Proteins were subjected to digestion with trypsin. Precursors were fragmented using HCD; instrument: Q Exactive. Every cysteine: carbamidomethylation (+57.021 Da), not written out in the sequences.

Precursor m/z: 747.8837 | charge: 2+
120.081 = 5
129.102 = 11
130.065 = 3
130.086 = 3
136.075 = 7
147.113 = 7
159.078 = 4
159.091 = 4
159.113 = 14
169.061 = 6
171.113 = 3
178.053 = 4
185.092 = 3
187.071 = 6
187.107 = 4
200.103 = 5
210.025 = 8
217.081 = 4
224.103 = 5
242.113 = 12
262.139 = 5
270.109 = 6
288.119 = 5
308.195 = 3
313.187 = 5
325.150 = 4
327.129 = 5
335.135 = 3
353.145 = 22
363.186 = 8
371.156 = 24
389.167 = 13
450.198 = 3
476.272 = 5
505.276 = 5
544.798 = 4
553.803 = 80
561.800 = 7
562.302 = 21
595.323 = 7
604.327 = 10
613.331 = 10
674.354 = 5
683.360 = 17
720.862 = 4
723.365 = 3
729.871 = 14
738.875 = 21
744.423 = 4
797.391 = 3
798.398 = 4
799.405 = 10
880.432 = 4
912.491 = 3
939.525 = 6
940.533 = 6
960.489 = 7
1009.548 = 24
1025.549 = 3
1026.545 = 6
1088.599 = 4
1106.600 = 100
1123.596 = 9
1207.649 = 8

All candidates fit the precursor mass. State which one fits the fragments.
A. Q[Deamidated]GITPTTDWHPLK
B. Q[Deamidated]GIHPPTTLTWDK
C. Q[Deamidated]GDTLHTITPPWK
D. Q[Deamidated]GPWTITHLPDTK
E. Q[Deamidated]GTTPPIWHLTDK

Select E (Q[Deamidated]GTTPPIWHLTDK). Matched b and y ions: 3 for A, 4 for B, 3 for C, 5 for D and 17 for E.

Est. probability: 99%
Fragment assignments: 129.102 [y1-H2O]; 130.086 [y1-NH3]; 147.113 [y1]; 159.078 [a2]; 159.091 [imm(W)]; 169.061 [b2-H2O]; 187.071 [b2]; 217.081 [int. TD]; 262.139 [y2]; 270.109 [b3-H2O]; 288.119 [b3]; 308.195 [int. PPI]; 363.186 [y3]; 371.156 [b4-H2O]; 389.167 [b4]; 476.272 [y4]; 505.276 [y8++]; 544.798 [y9-H2O++]; 553.803 [y9++]; 595.323 [y5-H2O]; 604.327 [y10++]; 613.331 [y5]; 674.354 [y12-H2O++]; 683.360 [y12++]; 738.875 [precursor-H2O++]; 744.423 [int. PPIWHL]; 799.405 [y6]; 912.491 [y7]; 1009.548 [y8]; 1088.599 [y9-H2O]; 1106.600 [y9]; 1207.649 [y10]